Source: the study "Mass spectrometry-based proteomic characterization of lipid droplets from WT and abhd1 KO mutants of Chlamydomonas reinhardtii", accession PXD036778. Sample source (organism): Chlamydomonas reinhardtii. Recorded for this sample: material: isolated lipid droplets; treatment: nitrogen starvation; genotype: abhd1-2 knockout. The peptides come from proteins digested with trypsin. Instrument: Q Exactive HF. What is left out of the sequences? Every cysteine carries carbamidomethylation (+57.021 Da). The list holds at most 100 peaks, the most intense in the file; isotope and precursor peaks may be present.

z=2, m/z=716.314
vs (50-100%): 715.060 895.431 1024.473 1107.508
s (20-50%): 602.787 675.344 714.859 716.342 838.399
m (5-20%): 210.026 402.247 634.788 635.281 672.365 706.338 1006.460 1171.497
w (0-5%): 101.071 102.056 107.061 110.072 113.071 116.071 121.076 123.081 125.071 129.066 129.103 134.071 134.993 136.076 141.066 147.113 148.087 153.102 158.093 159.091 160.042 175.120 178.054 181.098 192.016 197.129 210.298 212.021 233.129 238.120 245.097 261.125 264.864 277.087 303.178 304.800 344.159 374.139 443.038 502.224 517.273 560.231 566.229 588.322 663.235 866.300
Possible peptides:
* YPM[Oxidation]EGYSADVAGR [99%]
Modifications: oxidation on M3
Calculated mass: 1430.6136 Da
Explained intensity: 62%
Cleavages seen: 10 of 12
From protein: Squalene monooxygenase (CHLRE_17g734644v5, A0A2K3CR99)
Residues: 116-128
Neutral mass: 1430.613 Da
Residues whose order the peaks leave open: S7-A8, A11-G12
Fragment assignments: 101.071 = int AG-28, 102.056 = imm E, 129.066 = int AG, 136.076 = imm Y, 158.093 = y(1)-17, 175.120 = y(1), 233.129 = a(2), 245.097 = int PM[Oxidation], 261.125 = b(2), 277.087 = int M[Oxidation]E, 303.178 = y(3), 344.159 = b(3)-64, 374.139 = int PM[Oxidation]E, 402.247 = y(4), 517.273 = y(5), 602.787 = y(12)-64(2+), 634.788 = y(12)(2+), 675.344 = y(7), 838.399 = y(8), 895.431 = y(9), 1006.460 = y(10)-18, 1024.473 = y(10), 1107.508 = y(11)-64, 1171.497 = y(11)